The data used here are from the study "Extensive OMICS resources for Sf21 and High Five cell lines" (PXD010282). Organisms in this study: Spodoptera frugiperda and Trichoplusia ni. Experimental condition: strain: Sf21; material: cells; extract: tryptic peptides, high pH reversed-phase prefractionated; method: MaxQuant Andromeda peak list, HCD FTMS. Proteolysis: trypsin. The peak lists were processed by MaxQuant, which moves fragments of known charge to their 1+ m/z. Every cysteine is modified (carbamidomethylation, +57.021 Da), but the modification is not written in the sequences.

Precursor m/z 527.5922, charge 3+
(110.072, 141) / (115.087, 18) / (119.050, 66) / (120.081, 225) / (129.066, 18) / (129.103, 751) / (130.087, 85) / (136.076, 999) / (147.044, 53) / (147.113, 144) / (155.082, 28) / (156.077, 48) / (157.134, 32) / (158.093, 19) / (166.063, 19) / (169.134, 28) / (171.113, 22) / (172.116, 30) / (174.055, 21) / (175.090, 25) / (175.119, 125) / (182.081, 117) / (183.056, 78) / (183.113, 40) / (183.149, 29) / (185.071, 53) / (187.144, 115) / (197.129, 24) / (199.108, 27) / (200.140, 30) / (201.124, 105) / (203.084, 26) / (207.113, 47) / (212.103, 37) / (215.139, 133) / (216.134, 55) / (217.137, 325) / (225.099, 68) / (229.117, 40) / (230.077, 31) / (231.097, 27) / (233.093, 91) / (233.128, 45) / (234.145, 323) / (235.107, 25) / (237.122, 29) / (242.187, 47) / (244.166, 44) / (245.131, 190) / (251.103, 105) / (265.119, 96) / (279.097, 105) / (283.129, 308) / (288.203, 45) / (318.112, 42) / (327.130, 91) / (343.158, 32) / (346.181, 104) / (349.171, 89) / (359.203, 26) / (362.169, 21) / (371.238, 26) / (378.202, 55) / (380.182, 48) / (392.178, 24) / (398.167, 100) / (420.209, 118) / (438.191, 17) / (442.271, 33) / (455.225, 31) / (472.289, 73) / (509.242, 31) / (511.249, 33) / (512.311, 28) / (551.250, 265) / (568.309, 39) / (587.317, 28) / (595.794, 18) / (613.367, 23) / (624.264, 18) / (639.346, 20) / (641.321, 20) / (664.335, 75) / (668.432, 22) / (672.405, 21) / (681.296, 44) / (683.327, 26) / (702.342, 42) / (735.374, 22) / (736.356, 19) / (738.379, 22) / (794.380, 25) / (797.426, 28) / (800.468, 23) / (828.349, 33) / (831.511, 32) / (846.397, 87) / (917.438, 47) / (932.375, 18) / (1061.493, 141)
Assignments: {"129.103": "y1-H2O", "130.087": "y1-NH3", "136.076": "imm(Y)", "147.113": "y1", "175.090": "y3++", "216.134": "y2-H2O", "234.145": "y2", "251.103": "a2", "279.097": "b2", "318.112": "internal MAD", "327.130": "internal PND", "349.171": "y3", "392.178": "b3", "398.167": "internal PNDA", "420.209": "y4", "455.225": "internal KPND", "511.249": "internal PNDAI", "551.250": "y5", "664.335": "y6", "735.374": "y7", "846.397": "b7", "917.438": "b8", "1061.493": "y10"}
Potential peptides:
#1 YDLKPNDAIMADSK (confident)
Mods: none
Chemical formula: C68H109N17O24S
Calculated monoisotopic mass: 1579.7552 Da
Intensity explained: 47%
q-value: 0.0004
Residues the ladder does not order: Y1-D2, P5-D7